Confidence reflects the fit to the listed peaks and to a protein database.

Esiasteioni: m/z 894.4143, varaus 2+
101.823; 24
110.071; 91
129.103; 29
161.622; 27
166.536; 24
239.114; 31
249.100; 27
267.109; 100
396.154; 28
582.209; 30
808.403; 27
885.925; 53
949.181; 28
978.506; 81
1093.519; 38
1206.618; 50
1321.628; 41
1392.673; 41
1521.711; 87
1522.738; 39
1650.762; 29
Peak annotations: 808.403 = y6, 978.506 = y8, 1093.519 = y9, 1206.618 = y10, 1321.628 = y11, 1392.673 = y12, 1521.711 = y13, 1650.762 = y14, 267.109 = b2, 396.154 = b3, 582.209 = b5, 249.100 = b2-H2O, 239.114 = a2, 110.071 = imm(H)
Ranked matches:
- HEEADLDGLNYLENR, 99%
PTMs: none
Monoisotopic mass: 1786.8122 Da
Precursor error: +1.0 ppm
Intensity explained: 76%
Bonds covered: 8 of 14
Protein match: Glucose-6-phosphate isomerase (pgi, A0A4V1GLI7)
Location: 337-351
Species: Eubacterium maltosivorans
Order taken from the database: G8-L9, N10-R15

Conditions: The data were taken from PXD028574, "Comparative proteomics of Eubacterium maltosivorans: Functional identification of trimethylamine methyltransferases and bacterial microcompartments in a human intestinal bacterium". The sample is from Eubacterium maltosivorans. Conditions of this sample: material: cells; medium: basal medium with 2.5 g/L peptone and 2.5 g/L yeast extract; treatment: betaine; dose: 20 mM; time: late exponential phase. Digestion protease: trypsin. Fragment spectra were generated by HCD and measured on Orbitrap Exploris 480.